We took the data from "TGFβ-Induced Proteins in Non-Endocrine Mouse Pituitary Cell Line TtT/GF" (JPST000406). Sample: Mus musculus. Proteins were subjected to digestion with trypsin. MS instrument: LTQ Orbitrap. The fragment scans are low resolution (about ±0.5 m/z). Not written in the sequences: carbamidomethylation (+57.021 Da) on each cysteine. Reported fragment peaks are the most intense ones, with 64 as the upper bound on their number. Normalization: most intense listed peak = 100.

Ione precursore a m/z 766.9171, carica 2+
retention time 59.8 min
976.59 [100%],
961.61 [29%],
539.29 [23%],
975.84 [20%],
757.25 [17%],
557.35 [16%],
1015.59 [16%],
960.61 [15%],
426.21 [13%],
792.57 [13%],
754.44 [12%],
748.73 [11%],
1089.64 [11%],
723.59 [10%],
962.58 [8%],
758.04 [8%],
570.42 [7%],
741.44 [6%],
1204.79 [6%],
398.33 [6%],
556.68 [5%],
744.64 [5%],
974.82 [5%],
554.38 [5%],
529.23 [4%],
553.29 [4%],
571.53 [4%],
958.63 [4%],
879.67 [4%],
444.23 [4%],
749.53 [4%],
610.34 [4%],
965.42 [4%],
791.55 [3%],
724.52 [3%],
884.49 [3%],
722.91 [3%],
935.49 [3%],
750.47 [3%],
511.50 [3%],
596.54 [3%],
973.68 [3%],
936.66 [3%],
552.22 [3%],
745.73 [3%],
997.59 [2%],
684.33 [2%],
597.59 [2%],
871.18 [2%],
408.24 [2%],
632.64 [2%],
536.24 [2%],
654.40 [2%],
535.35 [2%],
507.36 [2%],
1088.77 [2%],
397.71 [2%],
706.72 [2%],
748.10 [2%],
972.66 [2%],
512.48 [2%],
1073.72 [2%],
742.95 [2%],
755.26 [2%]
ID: TGGLDLPSPPSGTSLK(+6) (90%)
Modified residues: a heavy SILAC label on K16
Mass error: +0.5 ppm
Matched intensity: 44%
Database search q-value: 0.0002
Source protein: Procollagen C-endopeptidase enhancer 1 (Pcolce, Q61398)
Species: Mus musculus
Precursor neutral mass: 1531.820 Da
Order not shown by the fragments: T1-L4, G12-K16
Fragment assignments:
976.59 [100%] y10,
961.61 [29%] ?,
539.29 [23%] b6-18,
975.84 [20%] ?,
757.25 [17%] ?,
557.35 [16%] b6,
1015.59 [16%] ?,
960.61 [15%] ?,
426.21 [13%] b5-18,
792.57 [13%] y8,
754.44 [12%] ?,
748.73 [11%] ?,
1089.64 [11%] y11,
723.59 [10%] ?,
962.58 [8%] ?,
758.04 [8%] ?,
570.42 [7%] ?,
741.44 [6%] b8,
1204.79 [6%] y12,
398.33 [6%] ?,
556.68 [5%] ?,
744.64 [5%] ?,
974.82 [5%] ?,
554.38 [5%] ?,
529.23 [4%] ?,
553.29 [4%] ?,
571.53 [4%] ?,
958.63 [4%] y10-18,
879.67 [4%] y9,
444.23 [4%] b5,
749.53 [4%] ?,
610.34 [4%] ?,
965.42 [4%] ?,
791.55 [3%] ?,
724.52 [3%] ?,
884.49 [3%] ?,
722.91 [3%] ?,
935.49 [3%] b10,
750.47 [3%] ?,
511.50 [3%] y5,
596.54 [3%] ?,
973.68 [3%] ?,
936.66 [3%] ?,
552.22 [3%] ?,
745.73 [3%] ?,
997.59 [2%] ?,
684.33 [2%] ?,
597.59 [2%] ?,
871.18 [2%] ?,
408.24 [2%] ?,
632.64 [2%] ?,
536.24 [2%] ?,
654.40 [2%] b7,
535.35 [2%] ?,
507.36 [2%] ?,
1088.77 [2%] ?,
397.71 [2%] ?,
706.72 [2%] ?,
748.10 [2%] ?,
972.66 [2%] ?,
512.48 [2%] ?,
1073.72 [2%] ?,
742.95 [2%] ?,
755.26 [2%] ?